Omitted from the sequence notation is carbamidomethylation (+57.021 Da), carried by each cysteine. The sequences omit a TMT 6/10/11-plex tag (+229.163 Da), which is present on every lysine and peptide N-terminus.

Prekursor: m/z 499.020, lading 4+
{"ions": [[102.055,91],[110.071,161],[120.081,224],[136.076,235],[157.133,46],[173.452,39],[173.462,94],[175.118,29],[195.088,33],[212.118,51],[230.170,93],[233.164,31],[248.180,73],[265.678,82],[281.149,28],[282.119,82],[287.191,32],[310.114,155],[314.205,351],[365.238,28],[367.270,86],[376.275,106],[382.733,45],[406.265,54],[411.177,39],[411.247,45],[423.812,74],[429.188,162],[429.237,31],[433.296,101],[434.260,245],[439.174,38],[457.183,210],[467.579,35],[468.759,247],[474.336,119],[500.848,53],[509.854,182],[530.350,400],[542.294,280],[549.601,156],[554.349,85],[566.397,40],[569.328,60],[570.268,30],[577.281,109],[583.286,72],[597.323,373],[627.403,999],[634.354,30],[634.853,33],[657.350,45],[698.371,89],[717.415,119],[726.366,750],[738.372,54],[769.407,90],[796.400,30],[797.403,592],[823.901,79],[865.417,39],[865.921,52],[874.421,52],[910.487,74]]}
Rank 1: GFYEALFDGHPPGK - near certain
Modified residues: only the fixed ones
Elemental formula: C89[13C]8H139N19[15N]2O24
Calculated mass: 1992.0511 Da
Backbone bonds with an ion: 13 of 13
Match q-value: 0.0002
Protein: Isoform 2 of Elongation factor 1-delta (EEF1D, P29692-2)
Location: 245-258
Species: Homo sapiens
Marked peaks: y1 (376.275), y2 (433.296), y3 (530.350), y3^2+ (265.678), y4 (627.403), y4^2+ (314.205), y5^2+ (382.733), y6^2+ (411.247), y7^2+ (468.759), y8^2+ (542.294), y10^2+ (634.354), b1 (287.191), b2 (434.260), b3 (597.323), b4 (726.366), b5 (797.403), b6 (910.487), a2 (406.265), a3 (569.328), a4 (698.371), a5 (769.407), GH internal (195.088), DGH internal (310.114), FDGH internal (457.183), imm(E) (102.055), imm(H) (110.071), imm(F) (120.081), imm(Y) (136.076), tag ion (230.170), y10^2+ iso1 (634.853)

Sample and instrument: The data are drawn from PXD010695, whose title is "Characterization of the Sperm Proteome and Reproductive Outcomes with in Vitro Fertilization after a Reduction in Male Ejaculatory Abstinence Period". Organism(s): Homo sapiens. Conditions of this sample: material: sperm from semen; clinical group: normal. Digest: trypsin. How were the spectra acquired? On Orbitrap Fusion, using HCD.